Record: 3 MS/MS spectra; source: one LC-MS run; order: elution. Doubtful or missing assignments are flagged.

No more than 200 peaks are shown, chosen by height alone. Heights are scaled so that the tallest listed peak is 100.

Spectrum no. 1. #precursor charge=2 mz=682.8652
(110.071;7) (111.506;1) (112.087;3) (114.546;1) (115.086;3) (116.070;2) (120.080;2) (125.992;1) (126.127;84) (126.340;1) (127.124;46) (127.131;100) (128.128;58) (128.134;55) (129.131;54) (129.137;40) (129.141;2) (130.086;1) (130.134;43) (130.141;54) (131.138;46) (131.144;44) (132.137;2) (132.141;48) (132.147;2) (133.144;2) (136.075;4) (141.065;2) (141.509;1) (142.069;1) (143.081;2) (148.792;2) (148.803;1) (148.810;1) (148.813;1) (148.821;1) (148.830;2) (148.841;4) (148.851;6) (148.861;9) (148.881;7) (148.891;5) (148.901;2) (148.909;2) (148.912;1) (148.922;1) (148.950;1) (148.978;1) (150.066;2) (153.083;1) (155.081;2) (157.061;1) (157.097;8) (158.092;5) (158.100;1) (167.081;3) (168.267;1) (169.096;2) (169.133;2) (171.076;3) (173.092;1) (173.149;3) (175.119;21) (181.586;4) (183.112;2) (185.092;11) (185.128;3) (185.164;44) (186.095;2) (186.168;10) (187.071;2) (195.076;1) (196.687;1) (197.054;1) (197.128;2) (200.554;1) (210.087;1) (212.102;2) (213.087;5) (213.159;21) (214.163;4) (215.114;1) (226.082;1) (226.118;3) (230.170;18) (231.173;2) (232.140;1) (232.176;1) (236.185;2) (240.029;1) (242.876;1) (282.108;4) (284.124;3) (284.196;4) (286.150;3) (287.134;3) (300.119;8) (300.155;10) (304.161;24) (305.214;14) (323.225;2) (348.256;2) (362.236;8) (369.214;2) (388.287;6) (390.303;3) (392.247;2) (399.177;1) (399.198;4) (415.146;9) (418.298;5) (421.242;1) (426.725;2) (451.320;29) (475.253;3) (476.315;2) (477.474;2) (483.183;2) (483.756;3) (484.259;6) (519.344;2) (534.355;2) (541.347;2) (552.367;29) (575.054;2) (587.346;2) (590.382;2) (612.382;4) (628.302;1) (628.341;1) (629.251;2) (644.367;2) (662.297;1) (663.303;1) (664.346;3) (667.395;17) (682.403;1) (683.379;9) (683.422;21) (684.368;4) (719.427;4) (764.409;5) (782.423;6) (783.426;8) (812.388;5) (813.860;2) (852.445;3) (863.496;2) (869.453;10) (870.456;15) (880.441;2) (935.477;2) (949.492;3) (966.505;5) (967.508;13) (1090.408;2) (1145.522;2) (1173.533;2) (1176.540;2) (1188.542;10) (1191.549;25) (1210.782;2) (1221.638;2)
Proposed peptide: no confident match

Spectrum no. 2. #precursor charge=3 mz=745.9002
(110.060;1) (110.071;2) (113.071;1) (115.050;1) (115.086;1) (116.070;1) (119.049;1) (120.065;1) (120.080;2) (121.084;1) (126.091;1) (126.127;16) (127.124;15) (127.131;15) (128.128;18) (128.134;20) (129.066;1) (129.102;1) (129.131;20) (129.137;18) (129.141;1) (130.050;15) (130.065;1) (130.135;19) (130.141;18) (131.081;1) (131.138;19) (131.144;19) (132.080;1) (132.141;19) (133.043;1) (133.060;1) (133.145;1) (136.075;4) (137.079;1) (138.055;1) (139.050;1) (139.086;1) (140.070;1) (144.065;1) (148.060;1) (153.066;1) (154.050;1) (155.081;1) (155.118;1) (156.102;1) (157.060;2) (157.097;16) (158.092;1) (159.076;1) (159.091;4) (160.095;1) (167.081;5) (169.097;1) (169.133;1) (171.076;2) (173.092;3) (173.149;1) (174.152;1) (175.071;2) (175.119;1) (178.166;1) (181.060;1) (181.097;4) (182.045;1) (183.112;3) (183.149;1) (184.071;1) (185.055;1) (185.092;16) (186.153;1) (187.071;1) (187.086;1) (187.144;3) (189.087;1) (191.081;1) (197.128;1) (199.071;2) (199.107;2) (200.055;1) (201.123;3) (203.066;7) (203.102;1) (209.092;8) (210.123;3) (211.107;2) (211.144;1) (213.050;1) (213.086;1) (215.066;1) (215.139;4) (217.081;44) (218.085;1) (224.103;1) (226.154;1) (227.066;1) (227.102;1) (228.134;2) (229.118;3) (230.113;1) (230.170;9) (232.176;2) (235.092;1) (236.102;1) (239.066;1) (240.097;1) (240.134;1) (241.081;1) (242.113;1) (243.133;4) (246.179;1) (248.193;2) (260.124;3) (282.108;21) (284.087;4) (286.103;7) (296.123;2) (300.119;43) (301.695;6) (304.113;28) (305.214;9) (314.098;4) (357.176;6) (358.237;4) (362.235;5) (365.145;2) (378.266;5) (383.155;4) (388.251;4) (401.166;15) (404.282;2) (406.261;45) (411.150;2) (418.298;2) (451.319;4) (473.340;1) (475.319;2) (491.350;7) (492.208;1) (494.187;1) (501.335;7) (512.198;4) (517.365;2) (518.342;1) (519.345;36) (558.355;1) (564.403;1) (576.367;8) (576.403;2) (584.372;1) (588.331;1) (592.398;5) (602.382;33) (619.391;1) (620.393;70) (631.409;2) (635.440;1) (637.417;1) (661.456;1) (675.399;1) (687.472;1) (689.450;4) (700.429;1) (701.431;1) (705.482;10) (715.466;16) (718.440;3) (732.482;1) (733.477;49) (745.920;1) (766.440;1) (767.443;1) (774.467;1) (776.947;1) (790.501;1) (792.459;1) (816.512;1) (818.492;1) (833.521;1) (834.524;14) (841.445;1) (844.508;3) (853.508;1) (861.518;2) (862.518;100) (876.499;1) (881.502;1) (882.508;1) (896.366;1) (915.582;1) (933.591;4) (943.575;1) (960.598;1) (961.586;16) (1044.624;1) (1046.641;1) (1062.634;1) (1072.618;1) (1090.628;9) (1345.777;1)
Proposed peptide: unknown

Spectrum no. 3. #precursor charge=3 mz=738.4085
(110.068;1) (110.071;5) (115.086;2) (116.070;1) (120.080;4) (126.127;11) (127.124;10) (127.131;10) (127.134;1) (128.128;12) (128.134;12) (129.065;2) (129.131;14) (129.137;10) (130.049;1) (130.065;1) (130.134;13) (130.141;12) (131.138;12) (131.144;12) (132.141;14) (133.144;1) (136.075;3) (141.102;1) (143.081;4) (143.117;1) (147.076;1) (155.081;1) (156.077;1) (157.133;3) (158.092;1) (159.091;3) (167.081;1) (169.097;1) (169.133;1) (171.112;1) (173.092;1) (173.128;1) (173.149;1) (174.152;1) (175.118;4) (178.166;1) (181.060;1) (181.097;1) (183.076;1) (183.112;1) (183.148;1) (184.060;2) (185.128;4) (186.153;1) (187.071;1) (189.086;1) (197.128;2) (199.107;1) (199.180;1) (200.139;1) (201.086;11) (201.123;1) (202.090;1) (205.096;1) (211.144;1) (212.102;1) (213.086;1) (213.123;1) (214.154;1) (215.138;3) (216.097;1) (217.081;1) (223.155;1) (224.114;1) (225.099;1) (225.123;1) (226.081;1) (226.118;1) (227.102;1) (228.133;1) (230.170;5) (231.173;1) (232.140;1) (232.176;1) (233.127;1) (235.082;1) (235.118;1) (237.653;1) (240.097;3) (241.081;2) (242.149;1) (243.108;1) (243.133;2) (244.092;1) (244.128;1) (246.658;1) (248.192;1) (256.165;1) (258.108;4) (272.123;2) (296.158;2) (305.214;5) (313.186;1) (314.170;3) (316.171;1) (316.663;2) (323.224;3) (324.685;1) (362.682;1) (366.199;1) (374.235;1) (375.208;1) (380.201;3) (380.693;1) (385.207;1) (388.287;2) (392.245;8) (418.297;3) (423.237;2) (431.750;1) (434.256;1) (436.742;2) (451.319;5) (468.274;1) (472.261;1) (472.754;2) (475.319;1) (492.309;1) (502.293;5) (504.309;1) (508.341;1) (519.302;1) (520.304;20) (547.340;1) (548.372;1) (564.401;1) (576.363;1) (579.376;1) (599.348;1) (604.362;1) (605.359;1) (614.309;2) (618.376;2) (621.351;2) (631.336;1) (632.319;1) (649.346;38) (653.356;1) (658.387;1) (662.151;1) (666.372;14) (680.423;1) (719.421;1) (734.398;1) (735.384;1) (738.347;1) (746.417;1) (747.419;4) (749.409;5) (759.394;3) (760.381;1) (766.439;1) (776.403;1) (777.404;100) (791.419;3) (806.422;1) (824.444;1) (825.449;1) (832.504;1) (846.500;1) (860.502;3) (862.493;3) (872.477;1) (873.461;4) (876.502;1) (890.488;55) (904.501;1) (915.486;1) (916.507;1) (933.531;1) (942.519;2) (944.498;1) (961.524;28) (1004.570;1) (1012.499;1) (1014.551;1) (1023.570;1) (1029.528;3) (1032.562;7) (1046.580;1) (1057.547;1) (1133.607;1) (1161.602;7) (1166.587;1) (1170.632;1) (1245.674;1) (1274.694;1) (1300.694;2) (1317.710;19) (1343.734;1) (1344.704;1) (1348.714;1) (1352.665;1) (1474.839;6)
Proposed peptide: no confident match
Some peaks fit a peptide that may have been co-isolated: (+304.21)-ELAELWHNQEELLQR, charge 3, m/z 738.06; its peaks: y1 175.118, b2 547.340, b3 618.376, y5 658.387, b4 747.419, b5 860.502, y7 915.486, y8 1029.528, b6 1046.580, y9 1166.587, y10 1352.665

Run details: Sample from Mus musculus. Sample conditions: material: chondrocytes; extract: total protein (unenriched); fraction: 11. Enzyme: trypsin. MS/MS acquired on Orbitrap Fusion Lumos.